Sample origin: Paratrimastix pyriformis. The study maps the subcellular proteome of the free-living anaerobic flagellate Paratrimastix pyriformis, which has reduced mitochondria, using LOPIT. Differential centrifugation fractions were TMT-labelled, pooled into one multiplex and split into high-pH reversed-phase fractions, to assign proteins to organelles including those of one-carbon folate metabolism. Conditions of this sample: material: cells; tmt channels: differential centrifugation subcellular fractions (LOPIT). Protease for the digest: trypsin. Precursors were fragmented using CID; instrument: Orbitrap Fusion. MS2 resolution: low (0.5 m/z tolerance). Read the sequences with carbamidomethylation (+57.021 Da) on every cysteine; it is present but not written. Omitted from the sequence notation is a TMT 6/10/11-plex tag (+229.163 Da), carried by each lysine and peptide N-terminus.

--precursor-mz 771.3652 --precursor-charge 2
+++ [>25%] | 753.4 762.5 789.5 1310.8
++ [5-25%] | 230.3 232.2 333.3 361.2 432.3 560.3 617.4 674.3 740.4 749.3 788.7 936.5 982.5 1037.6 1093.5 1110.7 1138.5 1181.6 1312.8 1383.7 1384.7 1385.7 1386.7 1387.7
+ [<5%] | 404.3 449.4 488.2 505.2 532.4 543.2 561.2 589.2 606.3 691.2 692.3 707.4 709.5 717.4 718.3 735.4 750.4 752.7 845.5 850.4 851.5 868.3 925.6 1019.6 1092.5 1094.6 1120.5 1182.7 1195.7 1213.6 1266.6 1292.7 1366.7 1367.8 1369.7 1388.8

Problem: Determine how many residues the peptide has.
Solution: Number of residues: 13.

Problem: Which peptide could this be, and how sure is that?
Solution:
#1 MAQGGDFTTGDGR	almost certain, 99%

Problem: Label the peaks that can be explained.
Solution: 1310.8: b11 | 753.4: y7 | 789.5: b6 | 762.5: precursor-18^2+ | 232.2: y2 | 1181.6: y12 | 560.3: b3 | 982.5: y10 | 361.2: b1 | 432.3: b2 | 1037.6: b8 | 936.5: b7 | 1093.5: y11-17 | 1138.5: b9 | 617.4: b4 | 333.3: a1 | 674.3: b5 | 735.4: y7-18 | 925.6: y9 | 1367.8: b12 | 532.4: a3 | 606.3: y6 | 1182.7: y12 M+1 | 1292.7: b11-18 | 505.2: y5 | 1092.5: y11-18 | 1195.7: b10 | 1120.5: b9-18 | 1094.6: y11-17 M+1 | 543.2: b3-17 | 488.2: y5-17 | 850.4: y8-18 | 1019.6: b8-18 | 561.2: b3 M+1

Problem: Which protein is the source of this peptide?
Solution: peptidylprolyl isomerase (PAPYR_6944, A0ABQ8UJG5), residues 68 to 80.